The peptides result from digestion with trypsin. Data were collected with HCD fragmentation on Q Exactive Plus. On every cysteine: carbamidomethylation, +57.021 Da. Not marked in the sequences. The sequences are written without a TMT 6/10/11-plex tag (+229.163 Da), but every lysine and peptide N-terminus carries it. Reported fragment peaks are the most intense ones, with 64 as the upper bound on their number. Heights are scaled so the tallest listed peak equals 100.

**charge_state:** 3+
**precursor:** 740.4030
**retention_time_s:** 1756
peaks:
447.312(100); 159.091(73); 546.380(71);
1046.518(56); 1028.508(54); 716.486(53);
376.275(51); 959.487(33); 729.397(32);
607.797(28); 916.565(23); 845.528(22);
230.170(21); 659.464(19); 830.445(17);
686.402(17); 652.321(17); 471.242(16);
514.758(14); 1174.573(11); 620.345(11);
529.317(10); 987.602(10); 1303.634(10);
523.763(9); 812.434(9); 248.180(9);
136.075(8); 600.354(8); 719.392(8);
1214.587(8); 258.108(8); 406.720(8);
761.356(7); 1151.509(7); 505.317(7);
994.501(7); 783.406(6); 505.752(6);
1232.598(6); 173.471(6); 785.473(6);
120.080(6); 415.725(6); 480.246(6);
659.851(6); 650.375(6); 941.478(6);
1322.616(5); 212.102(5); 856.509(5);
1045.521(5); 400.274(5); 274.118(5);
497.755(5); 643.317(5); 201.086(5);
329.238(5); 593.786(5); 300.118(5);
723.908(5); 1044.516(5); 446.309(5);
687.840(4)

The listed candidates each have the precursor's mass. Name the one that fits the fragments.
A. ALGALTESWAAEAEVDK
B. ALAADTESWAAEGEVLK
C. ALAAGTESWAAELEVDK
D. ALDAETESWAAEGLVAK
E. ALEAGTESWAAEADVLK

Choice D, ALDAETESWAAEGLVAK. b and y ions that find a matching peak: 1 for A, 3 for B, 1 for C, 16 for D and 3 for E.

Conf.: firm, 99%
Peaks accounted for: {"159.09": "immonium W", "201.09": "internal AE", "230.17": "whole tag", "258.11": "internal AEG", "274.12": "internal SW", "376.28": "y1", "447.31": "y2", "529.32": "b3", "546.38": "y3", "600.35": "b4", "659.46": "y4", "716.49": "y5", "729.40": "b5", "812.43": "b6-H2O", "830.45": "b6", "845.53": "y6", "916.57": "y7", "941.48": "b7-H2O", "959.49": "b7", "987.60": "y8", "1028.51": "b8-H2O", "1046.52": "b8", "1214.59": "b9-H2O", "1232.60": "b9", "1303.63": "b10"}